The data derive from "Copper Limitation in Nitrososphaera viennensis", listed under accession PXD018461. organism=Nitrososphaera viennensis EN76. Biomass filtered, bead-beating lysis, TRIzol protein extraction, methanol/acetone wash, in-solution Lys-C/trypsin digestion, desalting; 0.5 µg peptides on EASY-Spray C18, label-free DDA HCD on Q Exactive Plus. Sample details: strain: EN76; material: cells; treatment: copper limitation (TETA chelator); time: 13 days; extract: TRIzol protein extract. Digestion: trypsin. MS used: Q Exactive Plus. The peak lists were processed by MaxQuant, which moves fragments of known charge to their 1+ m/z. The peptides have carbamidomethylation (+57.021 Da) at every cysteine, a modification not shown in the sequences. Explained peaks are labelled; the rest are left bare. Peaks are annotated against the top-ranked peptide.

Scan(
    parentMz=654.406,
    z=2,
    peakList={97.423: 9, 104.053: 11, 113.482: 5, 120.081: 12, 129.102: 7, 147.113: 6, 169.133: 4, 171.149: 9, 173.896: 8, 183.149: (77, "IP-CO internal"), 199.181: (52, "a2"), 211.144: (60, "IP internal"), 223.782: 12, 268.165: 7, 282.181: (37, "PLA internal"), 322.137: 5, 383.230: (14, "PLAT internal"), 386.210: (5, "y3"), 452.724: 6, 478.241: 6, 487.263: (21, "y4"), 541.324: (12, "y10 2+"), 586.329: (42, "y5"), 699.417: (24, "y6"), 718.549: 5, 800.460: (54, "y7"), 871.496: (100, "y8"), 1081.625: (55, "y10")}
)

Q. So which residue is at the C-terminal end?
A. R, arginine.

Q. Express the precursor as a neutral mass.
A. The value is 1306.797 Da, the product of (m/z − 1.00728) and 2.

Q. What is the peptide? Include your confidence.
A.
1. LIPLATLVTPNR (confident)

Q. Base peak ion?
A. The peak at m/z 871.496 is assigned to y8, which represents the last 8 residues (ATLVTPNR), charge 1+.

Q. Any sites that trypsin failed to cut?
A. Missed sites: 0.